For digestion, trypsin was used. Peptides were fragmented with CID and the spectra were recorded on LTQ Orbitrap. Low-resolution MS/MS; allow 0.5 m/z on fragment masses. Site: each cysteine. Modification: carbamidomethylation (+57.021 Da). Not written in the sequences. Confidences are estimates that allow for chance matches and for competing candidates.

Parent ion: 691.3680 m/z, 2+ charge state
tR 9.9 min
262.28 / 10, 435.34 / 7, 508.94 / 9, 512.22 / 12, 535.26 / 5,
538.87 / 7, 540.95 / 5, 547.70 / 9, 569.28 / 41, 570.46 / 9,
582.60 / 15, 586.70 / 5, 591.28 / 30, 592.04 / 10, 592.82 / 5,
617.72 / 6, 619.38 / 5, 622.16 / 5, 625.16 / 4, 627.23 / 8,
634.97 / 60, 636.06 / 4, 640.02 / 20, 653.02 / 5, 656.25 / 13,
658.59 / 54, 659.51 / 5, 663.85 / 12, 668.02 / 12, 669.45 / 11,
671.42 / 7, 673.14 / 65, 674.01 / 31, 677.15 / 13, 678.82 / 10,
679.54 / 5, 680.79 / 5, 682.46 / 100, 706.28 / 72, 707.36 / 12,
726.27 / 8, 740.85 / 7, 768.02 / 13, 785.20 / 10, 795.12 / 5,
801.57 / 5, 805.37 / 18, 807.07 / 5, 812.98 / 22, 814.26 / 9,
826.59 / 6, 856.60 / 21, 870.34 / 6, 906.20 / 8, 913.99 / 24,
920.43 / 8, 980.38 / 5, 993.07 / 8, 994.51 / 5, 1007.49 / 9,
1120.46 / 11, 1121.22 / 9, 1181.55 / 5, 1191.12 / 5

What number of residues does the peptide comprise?
It contains 13 residues.

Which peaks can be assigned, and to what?
512.22 y4+
569.28 y5+ +G
706.28 y6+ +H
805.37 y7+ +V
547.70 y10++ +TST
1181.55 y11+ +S
591.28 y11++
634.97 y12++ +S
870.34 b9+
1007.49 b10+ +H
1120.46 b11+ +L
682.46 p-H2O++
570.46 y5+ isotope
707.36 y6+ isotope

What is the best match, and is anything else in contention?
1. LSSTSTVHGHLSR	99%